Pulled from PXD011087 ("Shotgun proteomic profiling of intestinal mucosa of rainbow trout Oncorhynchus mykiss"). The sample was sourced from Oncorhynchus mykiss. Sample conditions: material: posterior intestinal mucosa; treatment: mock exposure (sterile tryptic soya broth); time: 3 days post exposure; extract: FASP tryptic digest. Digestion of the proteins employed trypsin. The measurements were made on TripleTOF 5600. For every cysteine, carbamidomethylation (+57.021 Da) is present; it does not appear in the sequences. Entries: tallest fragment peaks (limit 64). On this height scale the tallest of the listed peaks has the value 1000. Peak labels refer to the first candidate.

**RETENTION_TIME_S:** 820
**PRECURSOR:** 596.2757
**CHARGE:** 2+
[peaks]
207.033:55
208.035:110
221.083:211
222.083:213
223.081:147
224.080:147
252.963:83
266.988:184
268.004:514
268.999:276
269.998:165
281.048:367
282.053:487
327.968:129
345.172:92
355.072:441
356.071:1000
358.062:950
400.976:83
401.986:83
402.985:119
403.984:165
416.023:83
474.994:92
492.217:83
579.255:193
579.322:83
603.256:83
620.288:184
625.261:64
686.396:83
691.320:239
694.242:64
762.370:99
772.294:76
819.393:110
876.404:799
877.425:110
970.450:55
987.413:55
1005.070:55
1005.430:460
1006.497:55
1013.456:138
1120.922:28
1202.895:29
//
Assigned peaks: y5 (620.29) | y6 (691.32) | y7 (762.37) | y8 (819.39) | y9 (876.40) | y10 (1005.43) | y3-H2O (345.17) | y5-NH3 (603.26)
Sequence: SVEGGAAQEESK 0.99
Modified residues: none
Chemical formula: C47H78N14O22
Monoisotopic mass: 1190.5415 Da
Matched intensity: 22%
Backbone bonds with an ion: 6 of 11
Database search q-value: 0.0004
Precursor neutral mass: 1190.537 Da
Residues whose order the peaks leave open: S1-V2, Q8-K12